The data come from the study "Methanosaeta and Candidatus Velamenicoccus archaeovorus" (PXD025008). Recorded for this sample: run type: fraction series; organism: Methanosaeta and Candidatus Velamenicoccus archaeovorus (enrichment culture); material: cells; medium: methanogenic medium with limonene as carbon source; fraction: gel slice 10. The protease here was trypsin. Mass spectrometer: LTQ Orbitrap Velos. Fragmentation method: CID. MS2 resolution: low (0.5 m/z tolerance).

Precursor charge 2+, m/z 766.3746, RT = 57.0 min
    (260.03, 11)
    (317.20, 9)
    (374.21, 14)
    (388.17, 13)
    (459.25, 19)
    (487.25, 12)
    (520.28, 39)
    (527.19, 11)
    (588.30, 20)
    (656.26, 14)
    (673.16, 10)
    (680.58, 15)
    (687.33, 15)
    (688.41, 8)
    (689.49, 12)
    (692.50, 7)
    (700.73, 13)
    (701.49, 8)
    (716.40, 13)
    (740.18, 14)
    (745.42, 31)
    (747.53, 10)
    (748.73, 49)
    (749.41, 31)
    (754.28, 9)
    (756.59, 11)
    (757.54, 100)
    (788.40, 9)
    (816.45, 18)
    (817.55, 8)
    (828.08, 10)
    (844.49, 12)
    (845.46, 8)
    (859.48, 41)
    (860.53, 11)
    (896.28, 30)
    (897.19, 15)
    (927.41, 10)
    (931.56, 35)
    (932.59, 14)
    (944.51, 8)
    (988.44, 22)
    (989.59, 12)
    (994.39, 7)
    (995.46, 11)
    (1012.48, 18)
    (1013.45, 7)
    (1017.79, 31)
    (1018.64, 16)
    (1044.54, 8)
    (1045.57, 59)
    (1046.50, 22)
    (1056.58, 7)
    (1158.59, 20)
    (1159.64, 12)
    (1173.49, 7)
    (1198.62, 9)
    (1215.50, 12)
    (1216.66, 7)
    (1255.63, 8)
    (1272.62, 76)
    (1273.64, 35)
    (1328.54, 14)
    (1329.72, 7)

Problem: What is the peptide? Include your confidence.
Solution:
1. MQNLNDEVEAALGK - very strong

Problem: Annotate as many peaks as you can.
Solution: 260.03 b2 | 317.20 y3 | 374.21 b3 | 388.17 y4 | 459.25 y5 | 487.25 b4 | 588.30 y6 | 687.33 y7 | 716.40 b6 | 757.54 precursor-H2O 2+ | 816.45 y8 | 817.55 y8 M+1 | 927.41 b8-NH3 | 931.56 y9 | 932.59 y9 M+1 | 944.51 b8 | 1045.57 y10 | 1046.50 y10 M+1 | 1056.58 b9-NH3 | 1158.59 y11 | 1159.64 y11 M+1 | 1215.50 b11 | 1216.66 b11 M+1 | 1255.63 y12-NH3 | 1272.62 y12 | 1273.64 y12 M+1 | 1328.54 b12 | 1329.72 b12 M+1